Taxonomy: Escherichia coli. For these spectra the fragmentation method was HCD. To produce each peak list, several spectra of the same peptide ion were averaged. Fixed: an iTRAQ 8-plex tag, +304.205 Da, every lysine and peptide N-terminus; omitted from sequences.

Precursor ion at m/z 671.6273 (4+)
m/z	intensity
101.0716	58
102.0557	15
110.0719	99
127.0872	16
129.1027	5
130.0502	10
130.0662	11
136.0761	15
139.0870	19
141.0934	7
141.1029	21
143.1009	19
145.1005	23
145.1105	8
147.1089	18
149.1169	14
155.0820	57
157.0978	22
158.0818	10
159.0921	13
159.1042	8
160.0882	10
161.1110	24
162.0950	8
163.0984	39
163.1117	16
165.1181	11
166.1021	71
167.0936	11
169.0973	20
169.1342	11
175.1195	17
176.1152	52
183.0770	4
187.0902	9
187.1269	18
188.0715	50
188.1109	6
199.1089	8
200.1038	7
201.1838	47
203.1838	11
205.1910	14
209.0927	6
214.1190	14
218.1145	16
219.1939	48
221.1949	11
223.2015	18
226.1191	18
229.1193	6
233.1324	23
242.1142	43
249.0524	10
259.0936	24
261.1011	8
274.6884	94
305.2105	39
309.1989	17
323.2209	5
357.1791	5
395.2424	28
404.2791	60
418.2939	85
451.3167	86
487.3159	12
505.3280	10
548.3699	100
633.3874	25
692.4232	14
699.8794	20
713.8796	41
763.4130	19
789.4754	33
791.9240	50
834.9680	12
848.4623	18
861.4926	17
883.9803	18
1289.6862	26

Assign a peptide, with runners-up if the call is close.
1) VTQLDEELGHVGLAQPGSPK [very strong, 99%]

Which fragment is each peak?
* 451.3167 = y1
* 548.3699 = y2
* 274.6884 = y2++
* 692.4232 = y4
* 789.4754 = y5
* 395.2424 = y5++
* 404.2791 = b1
* 505.3280 = b2
* 633.3874 = b3
* 861.4926 = b5
* 1289.6862 = b9
* 713.8796 = b10++
* 763.4130 = b11++
* 791.9240 = b12++
* 848.4623 = b13++
* 883.9803 = b14++
* 309.1989 = y3-H2O++
* 487.3159 = b2-H2O
* 242.1142 = internal PGS
* 357.1791 = internal QLD
* 101.0716 = imm(Q)
* 102.0557 = imm(E)
* 110.0719 = imm(H)
* 305.2105 = intact tag

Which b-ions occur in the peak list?
b1, b2, b3, b5, b9, b10, b11, b12, b13 and b14.

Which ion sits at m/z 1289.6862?
Identity of m/z 1289.6862: b9 - the first 9 residues (VTQLDEELG), charge 1+.